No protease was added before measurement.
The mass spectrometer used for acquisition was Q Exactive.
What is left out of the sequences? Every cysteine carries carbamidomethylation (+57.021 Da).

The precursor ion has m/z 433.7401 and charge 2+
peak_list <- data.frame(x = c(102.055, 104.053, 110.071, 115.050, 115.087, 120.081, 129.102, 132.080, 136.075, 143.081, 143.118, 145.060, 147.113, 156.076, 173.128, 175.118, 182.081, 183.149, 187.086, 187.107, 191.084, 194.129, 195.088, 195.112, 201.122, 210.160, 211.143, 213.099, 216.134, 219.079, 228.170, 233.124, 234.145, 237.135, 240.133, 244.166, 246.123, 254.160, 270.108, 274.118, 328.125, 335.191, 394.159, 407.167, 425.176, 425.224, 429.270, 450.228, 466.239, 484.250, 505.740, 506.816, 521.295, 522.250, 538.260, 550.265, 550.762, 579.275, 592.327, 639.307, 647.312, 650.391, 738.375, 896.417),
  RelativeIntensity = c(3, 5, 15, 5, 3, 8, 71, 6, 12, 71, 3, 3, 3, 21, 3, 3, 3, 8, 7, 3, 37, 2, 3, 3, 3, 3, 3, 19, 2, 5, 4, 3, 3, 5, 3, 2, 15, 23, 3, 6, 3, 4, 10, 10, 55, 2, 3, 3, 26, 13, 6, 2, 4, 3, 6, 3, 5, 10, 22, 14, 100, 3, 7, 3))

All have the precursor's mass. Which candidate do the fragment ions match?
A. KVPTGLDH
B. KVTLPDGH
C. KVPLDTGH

B fits best. Counting the matched b and y ions gives 4 for A, 8 for B and 5 for C.

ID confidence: 0.99
Peak annotations: 110.07 (imm H) | 156.08 (y1+) | 195.09 (y2-H2O+) | 210.16 (b2-H2O+) | 211.14 (b2-NH3+) | 213.10 (y2+) | 228.17 (b2+) | 270.11 (int(PDG)) | 328.13 (y3+) | 407.17 (y4-H2O+) | 425.18 (y4+) | 425.22 (parent-NH3++) | 538.26 (y5+) | 639.31 (y6+) | 738.38 (y7+)